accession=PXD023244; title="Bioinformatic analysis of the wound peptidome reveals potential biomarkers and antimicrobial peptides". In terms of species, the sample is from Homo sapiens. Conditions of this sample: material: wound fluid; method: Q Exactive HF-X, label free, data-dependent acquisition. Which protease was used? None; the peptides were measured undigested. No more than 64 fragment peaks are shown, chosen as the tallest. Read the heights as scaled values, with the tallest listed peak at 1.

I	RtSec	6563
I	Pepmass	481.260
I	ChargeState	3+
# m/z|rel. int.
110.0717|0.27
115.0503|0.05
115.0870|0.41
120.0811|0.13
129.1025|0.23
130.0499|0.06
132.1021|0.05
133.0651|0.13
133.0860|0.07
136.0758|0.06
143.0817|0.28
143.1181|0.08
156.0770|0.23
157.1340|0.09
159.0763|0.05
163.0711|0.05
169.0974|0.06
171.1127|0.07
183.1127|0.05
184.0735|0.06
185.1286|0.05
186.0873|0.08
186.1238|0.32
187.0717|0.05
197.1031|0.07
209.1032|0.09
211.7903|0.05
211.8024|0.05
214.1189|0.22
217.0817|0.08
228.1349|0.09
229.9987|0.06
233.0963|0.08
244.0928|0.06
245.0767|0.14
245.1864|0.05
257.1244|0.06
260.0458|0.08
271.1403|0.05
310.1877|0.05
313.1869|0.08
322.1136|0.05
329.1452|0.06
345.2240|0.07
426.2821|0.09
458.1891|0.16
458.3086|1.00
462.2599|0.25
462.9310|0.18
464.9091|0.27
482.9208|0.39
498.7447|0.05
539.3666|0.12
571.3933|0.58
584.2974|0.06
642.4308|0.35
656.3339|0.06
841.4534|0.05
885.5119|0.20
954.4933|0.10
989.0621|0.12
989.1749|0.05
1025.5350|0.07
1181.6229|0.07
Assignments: y4 = 458.31, y5 = 571.39, y6 = 642.43, a2 = 186.12, b2 = 214.12, y9 = 885.51, b4 = 458.19, internal GGE = 244.09, b3 = 329.15, y2 = 245.19, y1 = 132.10
Proposed peptide: NVDEVGGEALGRLL
Reliability: confident
Theoretical neutral mass: 1440.7573 Da | Share of listed intensity explained: 35% | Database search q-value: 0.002 | From protein: Hemoglobin subunit beta (HBB, P68871) | Residues: 20-33 | Protein's organism: Homo sapiens | Neutral mass: 1440.758 Da | Order taken from the database: N1-V2, G6-E8, G11-R12